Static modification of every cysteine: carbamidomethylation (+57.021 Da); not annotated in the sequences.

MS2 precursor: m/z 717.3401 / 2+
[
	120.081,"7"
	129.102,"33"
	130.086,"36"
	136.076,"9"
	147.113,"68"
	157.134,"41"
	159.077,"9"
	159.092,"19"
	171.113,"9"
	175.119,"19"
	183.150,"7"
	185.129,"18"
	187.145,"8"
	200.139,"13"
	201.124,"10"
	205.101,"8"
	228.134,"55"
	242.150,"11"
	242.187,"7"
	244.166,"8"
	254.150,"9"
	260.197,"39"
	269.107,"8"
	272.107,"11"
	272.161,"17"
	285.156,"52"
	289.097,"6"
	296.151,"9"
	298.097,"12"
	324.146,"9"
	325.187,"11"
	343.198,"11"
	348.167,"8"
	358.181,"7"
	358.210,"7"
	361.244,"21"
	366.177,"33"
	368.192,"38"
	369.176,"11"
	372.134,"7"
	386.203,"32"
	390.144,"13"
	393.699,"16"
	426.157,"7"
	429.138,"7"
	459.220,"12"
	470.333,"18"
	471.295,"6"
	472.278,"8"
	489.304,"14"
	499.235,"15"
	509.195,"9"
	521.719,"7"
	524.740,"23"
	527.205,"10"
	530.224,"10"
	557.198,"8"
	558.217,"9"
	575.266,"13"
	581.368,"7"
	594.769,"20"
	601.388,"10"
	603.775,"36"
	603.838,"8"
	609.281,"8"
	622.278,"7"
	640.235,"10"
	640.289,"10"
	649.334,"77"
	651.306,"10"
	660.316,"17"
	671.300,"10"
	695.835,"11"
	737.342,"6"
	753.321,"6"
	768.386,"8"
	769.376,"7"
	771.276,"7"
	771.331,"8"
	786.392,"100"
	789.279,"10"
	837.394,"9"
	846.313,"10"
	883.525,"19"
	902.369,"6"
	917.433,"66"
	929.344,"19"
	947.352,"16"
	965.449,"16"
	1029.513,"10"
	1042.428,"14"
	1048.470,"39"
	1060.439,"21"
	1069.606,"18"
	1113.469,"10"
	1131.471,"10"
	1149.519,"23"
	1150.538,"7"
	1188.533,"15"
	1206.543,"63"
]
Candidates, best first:
* [Carbamyl]-ALGTMMHCQTLK, probability 99%
Calculated mass: 1432.6625 Da; Error: +2.2 ppm; Matched intensity: 65%; Protein's organism: Homo sapiens; Neutral mass: 1432.666 Da
Assigned peaks: y1-H2O (129.102) | y1-NH3 (130.086) | y1 (147.113) | int GT (159.077) | int LG (171.113) | a2 (200.139) | b2 (228.134) | y2-H2O (242.187) | int LGT-H2O (254.150) | y2 (260.197) | int MH (269.107) | int LGT (272.161) | b3 (285.156) | int CQ (289.097) | int HC (298.097) | int QTL-H2O (325.187) | int QTL (343.198) | a4 (358.210) | y3 (361.244) | b4-H2O (368.192) | int CQT-H2O (372.134) | b4 (386.203) | int CQT (390.144) | y6++ (393.699) | int HCQ (426.157) | int MHC (429.138) | y7++ (459.220) | y4-H2O (471.295) | y4-NH3 (472.278) | y4 (489.304) | b5-H2O (499.235) | y8++ (524.740) | int HCQT (527.205) | int MHCQ (557.198) | y9++ (575.266) | y10-H2O++ (594.769) | y10++ (603.775) | y5 (649.334) | y11-H2O++ (651.306) | y11++ (660.316) | y6-H2O (768.386) | y6 (786.392) | y7 (917.433) | y8 (1048.470) | y9 (1149.519) | y10-H2O (1188.533) | y10 (1206.543)

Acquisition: In terms of species, the sample is from Homo sapiens. Fragmentation: HCD.